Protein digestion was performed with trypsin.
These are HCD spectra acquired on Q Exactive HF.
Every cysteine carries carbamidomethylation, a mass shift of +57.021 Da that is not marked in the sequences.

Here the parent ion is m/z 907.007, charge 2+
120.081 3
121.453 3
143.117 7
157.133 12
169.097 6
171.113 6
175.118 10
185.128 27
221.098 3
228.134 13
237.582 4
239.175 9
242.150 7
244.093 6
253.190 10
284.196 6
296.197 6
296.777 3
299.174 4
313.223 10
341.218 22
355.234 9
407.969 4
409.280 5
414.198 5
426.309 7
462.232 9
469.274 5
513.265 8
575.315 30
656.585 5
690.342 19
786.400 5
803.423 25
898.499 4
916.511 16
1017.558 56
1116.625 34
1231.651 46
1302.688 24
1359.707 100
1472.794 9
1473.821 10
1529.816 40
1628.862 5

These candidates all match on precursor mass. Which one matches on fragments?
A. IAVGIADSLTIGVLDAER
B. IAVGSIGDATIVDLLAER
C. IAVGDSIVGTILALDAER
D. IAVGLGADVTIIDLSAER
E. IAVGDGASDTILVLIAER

Select D (IAVGLGADVTIIDLSAER).

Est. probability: 0.99
Fragment annotation: 175.118 y1 | 462.232 y4 | 575.315 y5 | 690.342 y6 | 803.423 y7 | 916.511 y8 | 1017.558 y9 | 1116.625 y10 | 1231.651 y11 | 1302.688 y12 | 1359.707 y13 | 1472.794 y14 | 1529.816 y15 | 185.128 b2 | 284.196 b3 | 341.218 b4 | 786.400 y7-NH3 | 157.133 a2 | 313.223 a4 | 898.499 precursor-NH3^2 | 143.117 int AV-CO | 171.113 int AV | 228.134 int AVG | 242.150 int LGA | 244.093 int GAD